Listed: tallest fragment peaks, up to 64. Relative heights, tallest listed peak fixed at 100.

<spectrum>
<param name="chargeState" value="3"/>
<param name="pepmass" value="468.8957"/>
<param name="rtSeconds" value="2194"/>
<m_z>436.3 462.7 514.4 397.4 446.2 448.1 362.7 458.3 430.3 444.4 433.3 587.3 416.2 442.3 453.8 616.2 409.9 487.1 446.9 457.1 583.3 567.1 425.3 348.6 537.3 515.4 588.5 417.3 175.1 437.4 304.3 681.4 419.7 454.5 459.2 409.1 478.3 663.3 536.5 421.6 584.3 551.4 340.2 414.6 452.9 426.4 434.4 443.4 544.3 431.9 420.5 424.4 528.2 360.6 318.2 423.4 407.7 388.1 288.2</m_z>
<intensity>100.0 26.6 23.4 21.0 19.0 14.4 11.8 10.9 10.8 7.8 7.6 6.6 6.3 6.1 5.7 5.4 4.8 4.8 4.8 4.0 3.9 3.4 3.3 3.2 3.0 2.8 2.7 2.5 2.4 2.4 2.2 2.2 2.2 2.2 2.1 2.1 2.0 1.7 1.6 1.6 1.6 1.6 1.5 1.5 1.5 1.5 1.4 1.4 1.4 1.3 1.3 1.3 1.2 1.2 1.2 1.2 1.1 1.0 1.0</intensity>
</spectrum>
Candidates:
#1 (tmt)-VEEHS(ph)PLER, 0.99
Calculated mass: 1403.6649 Da | Error: +0.3 ppm | Matched intensity: 62% | Bond coverage: 6 of 8 | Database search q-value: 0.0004 | Taxon: Mus musculus | Observed mass: 1403.665 Da | Order taken from the database: V1-E2, P6-L7
Peak annotations:
  175.1 y1
  304.3 y2
  514.4 y4
  681.4 y5
  409.9 y6++
  458.3 b2
  587.3 b3
  362.7 b4++
  583.3 y5-H3PO4
  425.3 y7-H3PO4++
  397.4 b5-H3PO4++
  567.1 b8-H3PO4++
  430.3 a2
  446.2 b5++ or b6-H3PO4++
  436.3 p-H3PO4+++
  459.2 b2 isotope
  515.4 y4 isotope
  584.3 y5-H3PO4 isotope
  588.5 b3 isotope

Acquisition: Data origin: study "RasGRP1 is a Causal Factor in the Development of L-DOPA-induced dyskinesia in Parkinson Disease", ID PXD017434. The analysed material came from Mus musculus. The sample: material: striatum; treatment: L-DOPA; extract: phosphopeptide enrichment (Fe-NTA). Peptides were generated by digestion with trypsin. MS instrument: Orbitrap Fusion | fragmentation: CID. Fragments were measured at unit resolution, so match them within 0.5 m/z.